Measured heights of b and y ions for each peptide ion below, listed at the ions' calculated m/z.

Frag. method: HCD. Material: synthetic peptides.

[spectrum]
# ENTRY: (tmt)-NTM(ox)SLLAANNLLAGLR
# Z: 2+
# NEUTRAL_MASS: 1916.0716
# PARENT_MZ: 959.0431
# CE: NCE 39
ProductMz,rel. int.,Ion
175.119,719,y1
288.203,80,y2
344.213,999,b1
345.224,240,y3
416.262,300,y4
445.261,589,b2
529.346,120,y5
592.296,90,b3
642.430,100,y6
679.328,120,b4
756.473,110,y7
792.412,150,b5
870.516,130,y8
941.553,290,y9
976.534,90,b7
1012.590,420,y10
1047.571,40,b8
1125.674,290,y11
1238.758,210,y12
1325.790,270,y13

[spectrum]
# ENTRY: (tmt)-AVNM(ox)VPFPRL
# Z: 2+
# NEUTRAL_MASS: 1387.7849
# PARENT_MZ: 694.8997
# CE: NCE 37
ProductMz,rel. int.,Ion
288.203,23,y2
301.207,999,b1
385.256,318,y3
400.276,726,b2
514.319,522,b3
532.324,91,y4
629.377,726,y5
661.354,409,b4
728.445,204,y6
760.422,363,b5
857.475,23,b6
875.481,23,y7
989.524,68,y8
1004.544,91,b7
1088.592,45,y9

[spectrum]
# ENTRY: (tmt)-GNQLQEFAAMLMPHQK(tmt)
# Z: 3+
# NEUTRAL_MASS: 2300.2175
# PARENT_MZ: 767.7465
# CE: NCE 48
ProductMz,rel. int.,Ion
287.192,60,b1
321.200,220,y3++
369.727,30,y4++
376.276,509,y1
401.235,220,b2
504.334,659,y2
529.293,999,b3
641.393,220,y3
642.377,669,b4
738.446,190,y4
770.436,360,b5
869.486,20,y5
899.478,549,b6
1046.547,100,b7
1117.584,100,b8
1188.621,80,b9

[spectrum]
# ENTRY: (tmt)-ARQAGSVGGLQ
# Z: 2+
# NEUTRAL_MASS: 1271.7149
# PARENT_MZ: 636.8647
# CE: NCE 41
ProductMz,rel. int.,Ion
147.076,999,y1
260.160,170,y2
400.732,270,b6++
450.267,80,b7++
457.308,140,b2
478.777,400,b8++
507.288,529,b9++
563.830,110,b10++
713.426,70,b5
800.458,190,b6
899.526,80,b7
956.547,130,b8
1013.569,619,b9

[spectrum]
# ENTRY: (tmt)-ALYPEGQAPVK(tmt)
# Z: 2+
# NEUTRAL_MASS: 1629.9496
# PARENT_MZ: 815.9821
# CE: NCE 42
ProductMz,rel. int.,Ion
301.207,999,b1
376.276,390,y1
414.291,799,b2
475.344,40,y2
572.397,410,y3
577.355,270,b3
643.434,100,y4
803.450,20,b5
828.514,40,y6
860.472,20,b6
957.557,10,y7
988.530,40,b7
1054.609,60,y8
1059.567,20,b8

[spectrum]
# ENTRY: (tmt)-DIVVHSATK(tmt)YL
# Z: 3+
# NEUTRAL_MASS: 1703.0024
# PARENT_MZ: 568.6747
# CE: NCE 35
ProductMz,rel. int.,Ion
132.102,20,y1
345.197,60,b1
397.242,320,b5++
440.758,270,b6++
458.281,270,b2
524.803,80,y7++
526.801,60,b8++
557.350,629,b3
652.423,170,y3
656.418,999,b4
680.414,40,y10++
753.471,260,y4
793.477,40,b5
824.508,250,y5
911.540,410,y6
1048.599,50,y7

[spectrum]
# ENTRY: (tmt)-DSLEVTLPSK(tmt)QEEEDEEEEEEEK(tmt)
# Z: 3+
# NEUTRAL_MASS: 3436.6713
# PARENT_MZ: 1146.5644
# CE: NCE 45
ProductMz,rel. int.,Ion
345.197,749,b1
376.276,330,y1
432.229,739,b2
505.318,160,y2
545.313,450,b3
634.361,80,y3
674.356,999,b4
763.404,40,y4
773.424,270,b5
828.982,10,b11++
874.472,180,b6
892.446,20,y5
987.556,40,b7
1021.489,20,y6
1080.060,20,b15++
1150.531,10,y7
1273.624,10,b18++
1279.574,20,y8

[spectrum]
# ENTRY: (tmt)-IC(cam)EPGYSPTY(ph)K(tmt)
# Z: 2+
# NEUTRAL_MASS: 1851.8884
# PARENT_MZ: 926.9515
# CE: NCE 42
ProductMz,rel. int.,Ion
343.254,999,b1
376.276,400,y1
503.285,480,b2
619.305,140,y2
632.328,370,b3
720.353,80,y3
729.380,50,b4
786.402,130,b5
817.406,290,y4
904.438,130,y5
949.465,70,b6
1036.497,70,b7
1067.501,40,y6
1221.575,60,y8

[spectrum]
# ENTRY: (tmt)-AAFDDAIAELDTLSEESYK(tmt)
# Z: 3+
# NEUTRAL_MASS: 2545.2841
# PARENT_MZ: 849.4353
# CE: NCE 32
ProductMz,rel. int.,Ion
372.244,40,b2
376.276,689,y1
539.339,480,y2
626.371,539,y3
634.340,60,b4
749.367,250,b5
755.414,559,y4
820.404,889,b6
884.456,370,y5
933.488,859,b7
971.488,999,y6
1004.525,440,b8
1084.572,190,y7
1133.568,609,b9
1185.620,100,y8
1246.652,120,b10
1300.647,130,y9
1361.679,110,b11
1413.731,60,y10

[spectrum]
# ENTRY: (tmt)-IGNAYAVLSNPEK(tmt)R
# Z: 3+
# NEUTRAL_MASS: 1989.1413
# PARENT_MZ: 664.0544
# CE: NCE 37
ProductMz,rel. int.,Ion
175.119,150,y1
266.692,250,y2++
343.254,150,b1
379.740,150,y4++
400.276,50,b2
480.277,50,y6++
514.319,150,b3
532.377,100,y2
536.819,100,y7++
585.356,350,b4
586.353,150,y8++
621.872,50,y9++
703.404,50,y10++
738.922,50,y11++
748.419,250,b5
758.472,200,y4
819.456,500,b6
824.454,350,y13++
872.515,100,y5
908.522,200,b13++
918.525,999,b7
959.547,250,y6
1031.609,100,b8
1072.631,200,y7
1171.700,100,y8
1232.684,50,b10
1242.737,100,y9
1405.800,50,y10

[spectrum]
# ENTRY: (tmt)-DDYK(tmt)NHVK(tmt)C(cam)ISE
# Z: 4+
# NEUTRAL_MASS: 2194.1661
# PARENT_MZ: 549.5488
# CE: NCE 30
ProductMz,rel. int.,Ion
148.060,42,y1
235.092,106,y2
345.197,42,b1
411.221,680,b6+++
444.243,361,b7+++
460.224,234,b2
490.776,234,b4++
508.207,64,y4
547.798,999,b5++
551.300,106,y7++
563.329,638,b8+++
579.324,298,y10+++
608.321,42,y8++
616.327,574,b6++
616.673,128,b9+++
617.666,42,y11+++
654.368,106,b10+++
665.861,42,b7++
683.378,42,b11+++
865.465,361,y5
964.534,85,y6